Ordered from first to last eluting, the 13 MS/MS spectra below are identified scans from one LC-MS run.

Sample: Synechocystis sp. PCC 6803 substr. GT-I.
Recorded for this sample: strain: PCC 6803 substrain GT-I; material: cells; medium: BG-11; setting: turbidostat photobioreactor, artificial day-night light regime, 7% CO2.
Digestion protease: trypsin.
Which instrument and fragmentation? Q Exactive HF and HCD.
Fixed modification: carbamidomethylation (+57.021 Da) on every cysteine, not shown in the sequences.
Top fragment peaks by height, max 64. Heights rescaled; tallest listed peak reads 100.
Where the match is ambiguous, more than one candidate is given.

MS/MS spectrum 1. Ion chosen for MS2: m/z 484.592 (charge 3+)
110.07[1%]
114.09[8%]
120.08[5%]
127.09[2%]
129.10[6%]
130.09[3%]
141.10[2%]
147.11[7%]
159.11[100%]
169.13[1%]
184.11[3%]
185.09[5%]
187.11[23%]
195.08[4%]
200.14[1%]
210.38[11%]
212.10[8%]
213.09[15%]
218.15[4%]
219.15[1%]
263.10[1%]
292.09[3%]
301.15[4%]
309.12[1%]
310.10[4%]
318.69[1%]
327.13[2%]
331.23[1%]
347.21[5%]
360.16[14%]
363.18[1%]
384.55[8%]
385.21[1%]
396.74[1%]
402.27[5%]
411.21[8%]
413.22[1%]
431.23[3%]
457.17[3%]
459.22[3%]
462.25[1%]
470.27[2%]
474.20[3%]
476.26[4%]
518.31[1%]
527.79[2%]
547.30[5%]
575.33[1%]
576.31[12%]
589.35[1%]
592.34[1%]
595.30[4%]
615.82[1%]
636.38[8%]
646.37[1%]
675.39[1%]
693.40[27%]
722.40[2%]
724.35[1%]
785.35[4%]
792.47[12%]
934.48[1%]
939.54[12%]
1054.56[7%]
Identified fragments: {"a2": 159.11, "y7": 693.40, "b2": 187.11, "int(PD)": 213.09, "int(PDF)": 360.16, "y8": 792.47, "y11++": 576.31, "y9": 939.54, "y6": 636.38, "int(NP)": 212.10, "y11+++": 384.55, "y10": 1054.56, "y1": 147.11, "y1-H2O": 129.10, "int(PD-CO)": 185.09, "y7++": 347.21, "immonium F": 120.08, "y4": 402.27, "y2": 218.15, "b3": 301.15, "y1-NH3": 130.09, "int(PDFV)": 459.22, "int(NPDF)": 474.20, "int(NP-CO)": 184.11, "y10++": 527.79, "y9++": 470.27, "int(NPD)": 327.13, "int(GPHA)": 363.18, "y3": 331.23, "y8++": 396.74, "y2-H2O": 200.14, "immonium H": 110.07, "int(DF)": 263.10, "y6++": 318.69}
ID: SVNPDFVGPHALAK [secure]
Order taken from the database: S1-V2, P9-H10

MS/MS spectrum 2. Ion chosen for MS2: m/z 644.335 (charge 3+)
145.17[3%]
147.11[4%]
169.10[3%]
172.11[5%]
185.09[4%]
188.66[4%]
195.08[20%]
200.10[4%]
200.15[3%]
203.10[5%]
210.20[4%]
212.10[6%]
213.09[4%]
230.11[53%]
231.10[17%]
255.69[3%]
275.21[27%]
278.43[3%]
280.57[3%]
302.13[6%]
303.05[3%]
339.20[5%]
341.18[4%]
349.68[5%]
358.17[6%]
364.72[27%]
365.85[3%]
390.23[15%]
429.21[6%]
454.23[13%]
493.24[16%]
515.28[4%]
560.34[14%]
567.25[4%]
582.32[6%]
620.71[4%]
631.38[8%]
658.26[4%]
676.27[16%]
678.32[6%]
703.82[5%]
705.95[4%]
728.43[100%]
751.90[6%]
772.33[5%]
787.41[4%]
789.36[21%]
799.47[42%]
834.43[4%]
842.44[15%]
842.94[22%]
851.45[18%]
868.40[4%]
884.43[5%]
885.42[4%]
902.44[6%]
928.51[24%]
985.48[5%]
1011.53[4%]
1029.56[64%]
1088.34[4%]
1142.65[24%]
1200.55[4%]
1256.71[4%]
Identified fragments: {"y7": 728.43, "y10": 1029.56, "b2": 230.11, "y8": 799.47, "y2": 275.21, "y7++": 364.72, "y9": 928.51, "y11": 1142.65, "y16-NH3++": 842.94, "b7": 789.36, "y16++": 851.45, "int(TE)": 231.10, "b6": 676.27, "y3": 390.23, "y16-H2O++": 842.44, "y5": 560.34, "int(PAAVD)": 454.23, "y6": 631.38, "y14++": 751.90, "int(PAAVDK)": 582.32, "b2-H2O": 212.10, "b4": 429.21, "b8": 902.44, "int(TEA)": 302.13, "b3": 358.17, "b8-H2O": 884.43, "int(QA-CO)": 172.11, "b9-H2O": 985.48, "int(TE-CO)": 203.10, "b7-NH3": 772.33, "int(PAAV)": 339.20, "y1": 147.11, "y10++": 515.28, "y15++": 787.41, "int(QA)": 200.10, "b6-H2O": 658.26, "b2-NH3": 213.09, "int(AP)": 169.10}
ID: TQQASCLLTEAPAAVDKK [secure]
Order taken from the database: T1-Q2, S5-C6, A14-V15

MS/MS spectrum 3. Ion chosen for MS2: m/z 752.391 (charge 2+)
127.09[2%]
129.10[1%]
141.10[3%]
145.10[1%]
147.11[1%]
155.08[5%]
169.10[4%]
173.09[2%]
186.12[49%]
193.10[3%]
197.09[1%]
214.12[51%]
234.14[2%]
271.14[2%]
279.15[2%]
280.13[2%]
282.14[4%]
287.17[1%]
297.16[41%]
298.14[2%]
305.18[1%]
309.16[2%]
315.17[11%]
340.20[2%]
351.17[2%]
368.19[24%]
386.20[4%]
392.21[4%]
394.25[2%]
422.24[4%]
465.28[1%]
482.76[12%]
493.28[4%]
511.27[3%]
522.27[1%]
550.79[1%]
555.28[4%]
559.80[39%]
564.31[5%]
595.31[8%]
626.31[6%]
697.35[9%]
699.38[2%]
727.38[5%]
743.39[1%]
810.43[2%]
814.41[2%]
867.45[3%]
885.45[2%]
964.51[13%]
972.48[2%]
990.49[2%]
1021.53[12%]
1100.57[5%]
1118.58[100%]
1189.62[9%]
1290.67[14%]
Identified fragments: {"y12": 1118.58, "b2": 214.12, "a2": 186.12, "b3-H2O": 297.16, "y12++": 559.80, "b4-H2O": 368.19, "y14": 1290.67, "y10": 964.51, "y11": 1021.53, "y10++": 482.76, "b3": 315.17, "y13": 1189.62, "y7": 697.35, "y13++": 595.31, "y6": 626.31, "y12-H2O": 1100.57, "int(PG)": 155.08, "int(PGPGLA)": 493.28, "int(AP)": 169.10, "b4": 386.20, "int(PGPGL)": 422.24, "y4": 392.21, "y5": 555.28, "int(AP-CO)": 141.10, "y11++": 511.27, "int(TA)": 173.09, "int(PG-CO)": 127.09, "y2": 234.14, "y8": 810.43, "b3-NH3": 298.14, "int(PGPG)": 309.16, "y1": 147.11, "y1-H2O": 129.10, "a3": 287.17, "y3": 305.18, "precursor-H2O++": 743.39, "b2-NH3": 197.09, "y12-H2O++": 550.79, "b6-H2O": 522.27, "int(TA-CO)": 145.10}
ID: NVTAPGPGLAAYSASK [secure]
Order taken from the database: N1-V2, P7-G8

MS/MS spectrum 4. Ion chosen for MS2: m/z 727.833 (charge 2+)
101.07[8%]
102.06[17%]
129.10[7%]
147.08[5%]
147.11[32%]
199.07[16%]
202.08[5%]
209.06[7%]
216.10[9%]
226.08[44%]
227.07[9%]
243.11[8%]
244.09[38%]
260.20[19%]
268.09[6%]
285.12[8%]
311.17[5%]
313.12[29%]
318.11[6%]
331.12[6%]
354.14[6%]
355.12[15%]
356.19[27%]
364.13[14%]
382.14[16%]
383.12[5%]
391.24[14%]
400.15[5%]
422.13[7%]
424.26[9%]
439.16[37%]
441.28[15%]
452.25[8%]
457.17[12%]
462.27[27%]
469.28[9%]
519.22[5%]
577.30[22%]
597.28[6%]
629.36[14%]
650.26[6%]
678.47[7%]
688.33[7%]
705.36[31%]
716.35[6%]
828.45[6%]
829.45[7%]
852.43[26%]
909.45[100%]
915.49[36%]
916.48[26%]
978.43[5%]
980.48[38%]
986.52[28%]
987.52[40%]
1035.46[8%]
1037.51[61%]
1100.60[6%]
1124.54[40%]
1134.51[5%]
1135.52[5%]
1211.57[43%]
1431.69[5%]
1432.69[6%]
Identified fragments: {"y8": 909.45, "y10": 1037.51, "b2-H2O": 226.08, "y12": 1211.57, "y11": 1124.54, "b2": 244.09, "y9": 980.48, "y1": 147.11, "y6": 705.36, "b3-H2O": 313.12, "y4": 462.27, "y7": 852.43, "y5": 577.30, "y2": 260.20, "a1": 102.06, "y3": 391.24, "b5-H2O": 457.17, "a2": 216.10, "b2-NH3": 227.07, "immonium Q": 101.07, "y6-NH3": 688.33, "y1-H2O": 129.10, "y12-H2O++": 597.28, "b3": 331.12, "int(DAM)": 318.11, "b4-H2O": 400.15, "int(NS)": 202.08}
ID: ENSSGAGFQDAMLK [secure]
Order taken from the database: E1-N2

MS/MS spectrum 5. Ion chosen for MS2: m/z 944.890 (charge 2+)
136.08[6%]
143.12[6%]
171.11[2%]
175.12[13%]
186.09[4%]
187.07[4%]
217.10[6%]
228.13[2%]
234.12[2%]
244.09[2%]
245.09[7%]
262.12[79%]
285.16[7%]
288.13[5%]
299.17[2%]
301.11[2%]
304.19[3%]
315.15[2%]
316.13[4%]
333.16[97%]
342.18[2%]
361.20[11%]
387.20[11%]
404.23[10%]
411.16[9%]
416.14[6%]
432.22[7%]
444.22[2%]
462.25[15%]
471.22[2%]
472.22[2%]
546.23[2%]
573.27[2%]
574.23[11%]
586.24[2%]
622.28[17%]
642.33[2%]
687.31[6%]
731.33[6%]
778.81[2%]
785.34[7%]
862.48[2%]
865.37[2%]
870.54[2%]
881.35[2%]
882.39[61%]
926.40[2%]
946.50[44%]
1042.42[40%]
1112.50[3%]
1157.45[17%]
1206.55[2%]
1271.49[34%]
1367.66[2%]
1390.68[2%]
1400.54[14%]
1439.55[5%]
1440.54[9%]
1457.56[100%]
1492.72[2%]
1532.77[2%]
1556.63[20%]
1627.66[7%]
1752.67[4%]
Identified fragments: {"y11": 1457.56, "b3": 333.16, "b2": 262.12, "y6": 882.39, "y7": 1042.42, "y9": 1271.49, "y12": 1556.63, "y4": 622.28, "y8": 1157.45, "y3": 462.25, "y10": 1400.54, "y1": 175.12, "y2": 361.20, "a4": 404.23, "y11-NH3": 1440.54, "y13": 1627.66, "b4": 432.22, "b2-NH3": 245.09, "int(NAV)": 285.16, "y5": 785.34, "immonium Y": 136.08, "int(AV-CO)": 143.12, "int(GEND)": 416.14, "int(TW)": 288.13, "y11-H2O": 1439.55, "int(NA)": 186.09, "b3-NH3": 316.13, "int(GE)": 187.07, "a2": 234.12, "int(GEN)": 301.11, "int(NAVG)": 342.18, "y12++": 778.81, "int(AVG)": 228.13, "b3-H2O": 315.15, "int(AV)": 171.11, "int(EN)": 244.09, "y6-NH3": 865.37, "b5-NH3": 472.22}
ID: FNAVGENDCPYCTWR [secure]
Order taken from the database: F1-N2

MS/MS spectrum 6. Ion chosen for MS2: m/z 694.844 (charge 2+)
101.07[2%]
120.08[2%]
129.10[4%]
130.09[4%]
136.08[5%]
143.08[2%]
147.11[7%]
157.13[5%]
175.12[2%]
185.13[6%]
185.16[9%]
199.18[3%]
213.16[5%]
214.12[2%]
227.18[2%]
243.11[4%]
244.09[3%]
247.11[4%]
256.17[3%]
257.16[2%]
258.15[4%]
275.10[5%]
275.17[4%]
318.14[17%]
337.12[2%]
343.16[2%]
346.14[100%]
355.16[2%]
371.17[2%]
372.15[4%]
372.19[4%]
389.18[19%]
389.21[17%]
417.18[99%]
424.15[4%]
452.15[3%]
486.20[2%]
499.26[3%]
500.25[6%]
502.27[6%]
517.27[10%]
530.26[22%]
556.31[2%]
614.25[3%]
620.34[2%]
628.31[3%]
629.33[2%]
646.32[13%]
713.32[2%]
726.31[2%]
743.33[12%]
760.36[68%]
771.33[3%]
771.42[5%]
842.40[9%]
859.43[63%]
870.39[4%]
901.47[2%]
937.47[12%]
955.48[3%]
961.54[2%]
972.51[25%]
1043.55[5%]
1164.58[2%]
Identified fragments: {"b3": 346.14, "b4": 417.18, "y6": 760.36, "y7": 859.43, "y8": 972.51, "b5": 530.26, "a4": 389.18, "y3": 389.21, "a3": 318.14, "y5": 646.32, "y6-NH3": 743.33, "y4": 517.27, "int(LV-CO)": 185.16, "y7-NH3": 842.40, "y1": 147.11, "a5": 502.27, "int(AL)": 185.13, "y4-NH3": 500.25, "int(LV)": 213.16, "int(AL-CO)": 157.13, "immonium Y": 136.08, "b2": 275.10, "y9": 1043.55, "y2-NH3": 258.15, "y1-NH3": 130.09, "y2": 275.17, "int(NEQ)": 372.15, "y3-NH3": 372.19, "int(QN)": 243.11, "y1-H2O": 129.10, "a2": 247.11, "y5-H2O": 628.31, "y4-H2O": 499.26, "int(AAL)": 256.17, "int(NE)": 244.09, "y8-NH3": 955.48, "int(NEQN)": 486.20, "b6": 629.33, "immonium Q": 101.07, "y2-H2O": 257.16, "int(AA)": 143.08, "int(QNQ)": 371.17, "int(VN)": 214.12, "int(VNE)": 343.16}
ID: [Gln->pyro-Glu]-QYAALVNEQNQK [secure]
Order taken from the database: Q1-Y2

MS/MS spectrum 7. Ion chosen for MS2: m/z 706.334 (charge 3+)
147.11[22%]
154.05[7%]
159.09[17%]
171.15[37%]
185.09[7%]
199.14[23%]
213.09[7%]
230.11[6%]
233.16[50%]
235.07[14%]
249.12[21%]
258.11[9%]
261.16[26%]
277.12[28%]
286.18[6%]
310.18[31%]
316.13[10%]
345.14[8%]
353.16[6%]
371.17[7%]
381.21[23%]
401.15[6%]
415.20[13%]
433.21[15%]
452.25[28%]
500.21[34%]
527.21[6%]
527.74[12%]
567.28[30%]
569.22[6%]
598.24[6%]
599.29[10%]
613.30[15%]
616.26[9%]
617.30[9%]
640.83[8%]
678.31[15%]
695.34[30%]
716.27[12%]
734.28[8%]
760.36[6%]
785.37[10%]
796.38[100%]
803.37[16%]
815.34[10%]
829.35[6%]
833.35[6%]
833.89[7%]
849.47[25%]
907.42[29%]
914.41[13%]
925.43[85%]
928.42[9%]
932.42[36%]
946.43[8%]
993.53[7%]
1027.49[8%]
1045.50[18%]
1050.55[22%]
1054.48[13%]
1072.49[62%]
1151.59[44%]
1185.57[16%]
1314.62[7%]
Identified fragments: {"y7": 796.38, "y8": 925.43, "y9": 1072.49, "int(LF-CO)": 233.16, "a2": 171.15, "b8": 932.42, "int(PSWE)": 500.21, "y2": 310.18, "y6": 695.34, "y5": 567.28, "y8-H2O": 907.42, "int(FE)": 277.12, "y4": 452.25, "int(LF)": 261.16, "b2": 199.14, "y3": 381.21, "y1": 147.11, "int(FE-CO)": 249.12, "b9": 1045.50, "immonium W": 159.09, "b7": 803.37, "y10": 1185.57, "b4": 433.21, "y6-NH3": 678.31, "int(PSWEL)": 613.30, "int(SM[Oxidation])": 235.07, "b4-H2O": 415.20, "y9-H2O": 1054.48, "b8-H2O": 914.41, "y9-H2O++": 527.74, "int(WE)": 316.13, "b6-H2O": 599.29, "b7-H2O": 785.37, "b6": 617.30, "int(DAA)": 258.11, "b9-H2O": 1027.49, "int(TQD)": 345.14, "int(PS)": 185.09, "y14-H2O++": 833.89, "int(PSW)": 371.17, "y11": 1314.62, "int(PSW-H2O)": 353.16, "b3": 286.18, "int(TQ)": 230.11, "int(PSWELF)": 760.36}
ID: VVSM[Oxidation]PSWELFETQDAAYK [secure]
Order taken from the database: P5-S6

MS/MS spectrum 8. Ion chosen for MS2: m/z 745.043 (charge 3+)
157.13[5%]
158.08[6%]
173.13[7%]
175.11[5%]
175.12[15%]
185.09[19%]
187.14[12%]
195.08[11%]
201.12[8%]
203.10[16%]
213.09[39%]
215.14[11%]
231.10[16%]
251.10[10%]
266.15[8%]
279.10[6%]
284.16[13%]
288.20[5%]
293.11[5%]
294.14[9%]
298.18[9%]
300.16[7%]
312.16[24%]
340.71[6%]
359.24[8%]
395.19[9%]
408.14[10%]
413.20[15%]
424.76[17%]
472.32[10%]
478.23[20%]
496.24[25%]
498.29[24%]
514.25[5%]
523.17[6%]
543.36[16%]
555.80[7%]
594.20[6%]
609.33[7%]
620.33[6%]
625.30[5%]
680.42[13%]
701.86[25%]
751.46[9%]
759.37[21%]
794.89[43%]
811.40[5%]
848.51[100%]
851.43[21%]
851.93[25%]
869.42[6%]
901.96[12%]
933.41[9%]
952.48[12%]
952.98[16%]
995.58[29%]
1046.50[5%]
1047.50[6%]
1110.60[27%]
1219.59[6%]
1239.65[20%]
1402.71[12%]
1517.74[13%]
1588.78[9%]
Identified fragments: {"y8": 848.51, "y14++": 794.89, "b2-H2O": 213.09, "y9": 995.58, "y10": 1110.60, "y12++": 701.86, "y15++ 13C": 851.93, "b3-H2O": 312.16, "y9++": 498.29, "y15++": 851.43, "y13++": 759.37, "y11": 1239.65, "y8++": 424.76, "y5": 543.36, "y17++ 13C": 952.98, "b2": 231.10, "a2": 203.10, "y1": 175.12, "b4-H2O": 413.20, "y13": 1517.74, "y6": 680.42, "y16++": 901.96, "y12": 1402.71, "int(TL-CO)": 187.14, "y17++": 952.48, "int(TL)": 215.14, "int(DYE)": 408.14, "y4": 472.32, "int(DY-CO)": 251.10, "y7": 751.46, "y14": 1588.78, "y3": 359.24, "int(TV)": 201.12, "int(LAD)": 300.16, "int(TV-CO)": 173.13, "y10++": 555.80, "int(DYED)": 523.17, "y11++": 620.33, "y6++": 340.71, "int(DY)": 279.10, "y2": 288.20, "b5-H2O": 514.25, "int(YE)": 293.11}
ID: ETVTTLADYEDFPAHALAIR [secure]
Order taken from the database: E1-T2

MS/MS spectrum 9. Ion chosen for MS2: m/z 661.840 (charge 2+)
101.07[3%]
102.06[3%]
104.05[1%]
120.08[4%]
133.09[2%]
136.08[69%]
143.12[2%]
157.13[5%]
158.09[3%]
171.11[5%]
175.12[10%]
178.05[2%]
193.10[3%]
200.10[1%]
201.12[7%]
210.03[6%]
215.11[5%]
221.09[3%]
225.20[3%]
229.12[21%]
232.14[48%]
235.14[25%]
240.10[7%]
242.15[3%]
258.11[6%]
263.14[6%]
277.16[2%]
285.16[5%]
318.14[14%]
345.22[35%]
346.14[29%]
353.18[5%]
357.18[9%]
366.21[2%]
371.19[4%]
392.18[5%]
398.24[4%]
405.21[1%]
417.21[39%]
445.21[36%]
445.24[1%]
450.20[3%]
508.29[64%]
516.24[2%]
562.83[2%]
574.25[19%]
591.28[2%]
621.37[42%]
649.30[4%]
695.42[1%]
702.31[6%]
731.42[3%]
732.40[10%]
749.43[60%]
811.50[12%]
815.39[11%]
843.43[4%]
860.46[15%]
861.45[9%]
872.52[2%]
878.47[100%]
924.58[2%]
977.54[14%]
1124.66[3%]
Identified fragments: {"y7": 878.47, "immonium Y": 136.08, "y4": 508.29, "y6": 749.43, "y2": 232.14, "y5": 621.37, "a4": 417.21, "b4": 445.21, "y3": 345.22, "b3": 346.14, "int(YV-CO)": 235.14, "int(VE)": 229.12, "b5": 574.25, "y7-H2O": 860.46, "a3": 318.14, "y8": 977.54, "b7": 815.39, "y1": 175.12, "y6-NH3": 732.40, "y7-NH3": 861.45, "int(VEQ)": 357.18, "int(VE-CO)": 201.12, "int(EQ-H2O)": 240.10, "int(EQ)": 258.11, "int(YV)": 263.14, "b6": 702.31, "int(YVE)": 392.18, "y2-NH3": 215.11, "int(EQL-H2O)": 353.18, "int(EQL)": 371.19, "int(QL)": 242.15, "immonium E": 102.06, "y1-NH3": 158.09, "immonium Q": 101.07, "int(LY)": 277.16, "int(QLY)": 405.21}
ID: [Gln->pyro-Glu]-QAYVEQLYLGR [secure]
Order taken from the database: Q1-Y3
Likely interfering peptide: AVNIIPLEVVVR [z=2] - b2 171.11, b3 285.16, b4 398.24, y7 811.50, y8 924.58

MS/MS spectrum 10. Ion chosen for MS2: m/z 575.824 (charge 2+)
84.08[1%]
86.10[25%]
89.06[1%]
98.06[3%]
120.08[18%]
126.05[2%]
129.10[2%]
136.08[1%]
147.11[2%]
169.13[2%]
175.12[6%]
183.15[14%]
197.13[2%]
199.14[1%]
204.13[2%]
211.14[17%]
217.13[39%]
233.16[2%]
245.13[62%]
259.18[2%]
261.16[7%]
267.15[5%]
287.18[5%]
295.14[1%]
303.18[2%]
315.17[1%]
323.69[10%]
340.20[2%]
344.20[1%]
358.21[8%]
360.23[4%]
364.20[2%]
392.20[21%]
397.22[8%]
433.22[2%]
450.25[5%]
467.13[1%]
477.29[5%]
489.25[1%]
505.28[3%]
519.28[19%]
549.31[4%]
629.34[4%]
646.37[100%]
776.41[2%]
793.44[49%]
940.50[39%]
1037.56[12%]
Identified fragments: {"y5": 646.37, "int(PF)": 245.13, "y6": 793.44, "int(PF-CO)": 217.13, "y7": 940.50, "immonium L/I": 86.10, "int(PFF)": 392.20, "y8++": 519.28, "immonium F": 120.08, "b2": 211.14, "a2": 183.15, "y8": 1037.56, "y5++": 323.69, "b3": 358.21, "y6++": 397.22, "y1": 175.12, "a4": 477.29, "int(FF-CO)": 267.15, "y3": 450.25, "y4": 549.31, "y5-NH3": 629.34, "b4": 505.28, "y3-NH3": 433.22, "b3-H2O": 340.20, "int(PV)": 197.13, "y6-NH3": 776.41, "int(PV-CO)": 169.13, "y2": 303.18, "y5-NH3++": 315.17, "int(FF)": 295.14, "int(FPV)": 344.20, "int(PFFP)": 489.25}
ID: IPFFPVFQR [secure]
Order taken from the database: none

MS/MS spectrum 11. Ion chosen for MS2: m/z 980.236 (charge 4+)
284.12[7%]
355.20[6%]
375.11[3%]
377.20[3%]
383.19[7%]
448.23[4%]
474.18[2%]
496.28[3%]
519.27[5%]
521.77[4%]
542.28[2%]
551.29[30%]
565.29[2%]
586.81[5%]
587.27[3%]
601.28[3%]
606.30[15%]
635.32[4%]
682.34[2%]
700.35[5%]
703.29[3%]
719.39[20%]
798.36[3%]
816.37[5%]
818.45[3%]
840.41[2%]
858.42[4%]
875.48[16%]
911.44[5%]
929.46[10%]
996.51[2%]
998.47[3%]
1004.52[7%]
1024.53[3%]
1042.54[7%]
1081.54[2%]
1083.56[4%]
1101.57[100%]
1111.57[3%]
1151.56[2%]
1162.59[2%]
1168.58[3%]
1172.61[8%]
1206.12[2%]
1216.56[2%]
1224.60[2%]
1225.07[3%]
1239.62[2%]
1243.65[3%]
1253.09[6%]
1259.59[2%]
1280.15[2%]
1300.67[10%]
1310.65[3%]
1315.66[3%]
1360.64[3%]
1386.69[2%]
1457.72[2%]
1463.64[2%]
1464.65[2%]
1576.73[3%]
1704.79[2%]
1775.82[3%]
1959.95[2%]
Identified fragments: {"y11": 1101.57, "y11++": 551.29, "y7": 719.39, "y9": 875.48, "y6": 606.30, "y14": 1300.67, "b10": 929.46, "y12": 1172.61, "y10": 1004.52, "int(PEG)": 284.12, "b11": 1042.54, "int(PEGV)": 383.19, "b25++": 1253.09, "y5": 519.27, "b7": 700.35, "b10-H2O": 911.44, "y12++": 586.81, "b9": 858.42, "y4": 448.23, "y22++": 1083.56, "b6": 601.28, "b14": 1360.64, "y8": 818.45, "b11-H2O": 1024.53, "y3": 377.20, "int(PEGVI)": 496.28, "int(SDGD)": 375.11, "y13": 1243.65, "b16-H2O": 1576.73, "b12-H2O": 1111.57, "b30++": 1457.72, "b7-H2O": 682.34, "b9-H2O": 840.41, "y25++": 1206.12, "y11-H2O++": 542.28, "y24++": 1162.59}
ID: LISDGDVSAAISCAFSGTNIHALM[Oxidation]GIGAAPEGVISAAAMR [secure]
Order taken from the database: L1-D6, S8-A9, S12-A14, G17-T18, N19-G25, A38-R40

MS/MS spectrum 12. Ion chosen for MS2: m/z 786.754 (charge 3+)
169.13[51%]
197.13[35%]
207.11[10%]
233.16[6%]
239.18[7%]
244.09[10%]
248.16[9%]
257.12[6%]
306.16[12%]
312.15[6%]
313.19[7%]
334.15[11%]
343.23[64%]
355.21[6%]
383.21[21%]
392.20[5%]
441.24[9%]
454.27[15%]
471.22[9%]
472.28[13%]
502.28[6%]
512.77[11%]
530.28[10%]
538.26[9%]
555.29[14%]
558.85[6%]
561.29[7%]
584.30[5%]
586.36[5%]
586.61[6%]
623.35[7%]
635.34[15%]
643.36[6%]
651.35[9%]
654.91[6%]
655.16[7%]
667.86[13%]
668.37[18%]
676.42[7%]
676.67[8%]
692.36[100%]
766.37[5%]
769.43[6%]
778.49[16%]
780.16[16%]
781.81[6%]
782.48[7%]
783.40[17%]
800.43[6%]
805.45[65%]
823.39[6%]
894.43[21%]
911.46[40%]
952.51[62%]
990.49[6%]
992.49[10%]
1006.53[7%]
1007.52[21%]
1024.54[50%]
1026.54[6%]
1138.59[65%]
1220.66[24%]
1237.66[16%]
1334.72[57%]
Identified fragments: {"y6": 692.36, "y7": 805.45, "y9": 1138.59, "y3": 343.23, "y8": 952.51, "y11": 1334.72, "int(PV-CO)": 169.13, "b9": 1024.54, "b8": 911.46, "int(PV)": 197.13, "b11": 1220.66, "int(PVW)": 383.21, "b8-NH3": 894.43, "b9-NH3": 1007.52, "b6": 668.37, "b7": 783.40, "y10": 1237.66, "y4-H2O": 454.27, "y5": 635.34, "b5": 555.29, "y11++": 667.86, "y4": 472.28, "int(WF-CO)": 306.16, "int(WF)": 334.15, "int(PVWF)": 530.28, "int(DQ)": 244.09, "b5-NH3": 538.26, "int(QNLD)": 471.22, "b6-NH3": 651.35, "b4": 441.24, "b9-H2O": 1006.53, "b3": 313.19, "int(QQ)": 257.12, "int(PVWFL)": 643.36, "b7-NH3": 766.37}
ID: LAQQNLDQLPVWFLGYEPVK [secure]
Order taken from the database: L1-Q3, P18-K20

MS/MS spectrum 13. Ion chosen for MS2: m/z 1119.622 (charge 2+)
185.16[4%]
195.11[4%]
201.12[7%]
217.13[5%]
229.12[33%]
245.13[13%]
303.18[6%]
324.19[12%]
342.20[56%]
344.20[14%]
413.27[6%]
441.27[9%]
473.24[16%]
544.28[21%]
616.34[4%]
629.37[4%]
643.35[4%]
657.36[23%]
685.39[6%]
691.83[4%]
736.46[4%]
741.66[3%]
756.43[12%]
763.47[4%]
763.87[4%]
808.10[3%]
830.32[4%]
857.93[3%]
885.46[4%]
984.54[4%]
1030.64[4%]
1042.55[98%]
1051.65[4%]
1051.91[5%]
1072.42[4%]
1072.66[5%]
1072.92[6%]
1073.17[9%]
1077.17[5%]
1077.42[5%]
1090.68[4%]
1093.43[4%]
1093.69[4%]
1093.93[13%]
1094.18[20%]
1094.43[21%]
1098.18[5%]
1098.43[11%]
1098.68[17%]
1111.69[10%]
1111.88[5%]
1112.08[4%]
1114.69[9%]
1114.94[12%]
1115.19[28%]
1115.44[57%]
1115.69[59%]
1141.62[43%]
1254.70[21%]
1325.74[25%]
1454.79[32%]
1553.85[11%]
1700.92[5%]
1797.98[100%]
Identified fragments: {"y16": 1797.98, "y9": 1042.55, "b3": 342.20, "y10": 1141.62, "b2": 229.12, "y13": 1454.79, "y12": 1325.74, "int(PFVEAI)": 657.36, "y11": 1254.70, "int(PFVEA)": 544.28, "int(PFVE)": 473.24, "int(VPF)": 344.20, "int(PF)": 245.13, "b3-H2O": 324.19, "y14": 1553.85, "b4": 441.27, "a2": 201.12, "b6": 685.39, "y2": 303.18, "a4": 413.27, "int(PF-CO)": 217.13, "y15": 1700.92, "b9": 984.54, "y5": 616.34}
ID: EVLVPFVEAIVPTVELAEQR [secure]
Order taken from the database: E1-V2, P12-E15, L16-E18, Q19-R20